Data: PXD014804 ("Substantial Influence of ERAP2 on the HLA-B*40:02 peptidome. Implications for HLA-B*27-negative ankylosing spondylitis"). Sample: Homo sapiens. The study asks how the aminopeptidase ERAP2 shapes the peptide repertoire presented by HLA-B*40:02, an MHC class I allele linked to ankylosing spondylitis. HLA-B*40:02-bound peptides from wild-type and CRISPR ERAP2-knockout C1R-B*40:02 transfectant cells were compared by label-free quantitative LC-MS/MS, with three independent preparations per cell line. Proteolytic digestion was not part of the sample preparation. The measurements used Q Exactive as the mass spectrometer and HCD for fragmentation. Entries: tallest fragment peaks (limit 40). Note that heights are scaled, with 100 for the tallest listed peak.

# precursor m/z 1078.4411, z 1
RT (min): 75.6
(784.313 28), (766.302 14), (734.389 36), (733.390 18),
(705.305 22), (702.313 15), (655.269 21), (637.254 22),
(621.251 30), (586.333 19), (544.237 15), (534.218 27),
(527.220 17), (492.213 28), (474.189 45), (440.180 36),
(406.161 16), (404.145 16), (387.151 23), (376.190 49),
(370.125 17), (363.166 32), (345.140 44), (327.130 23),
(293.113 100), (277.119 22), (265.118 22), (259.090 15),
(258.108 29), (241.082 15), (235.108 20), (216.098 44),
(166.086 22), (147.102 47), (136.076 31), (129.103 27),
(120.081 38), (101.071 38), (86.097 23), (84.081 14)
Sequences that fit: {"YEFSQEEF": "very high"}
Mods: none
Bond coverage: 6 of 7
Peak annotations: 293.113: b2+, 345.140: int(SQE), 120.081: imm. F, 101.071: imm. Q, 440.180: b3+, 363.166: int(FSQ), 136.076: imm. Y, 621.251: y5-H2O+, 784.313: b6+, 534.218: y4-H2O+, 327.130: int(SQE-H2O), 387.151: int(QEE), 166.086: y1+, 277.119: y2-H2O+, 637.254: b5-H2O+, 265.118: a2+, 655.269: b5+, 527.220: b4+, 406.161: y3-H2O+, 766.302: b6-H2O+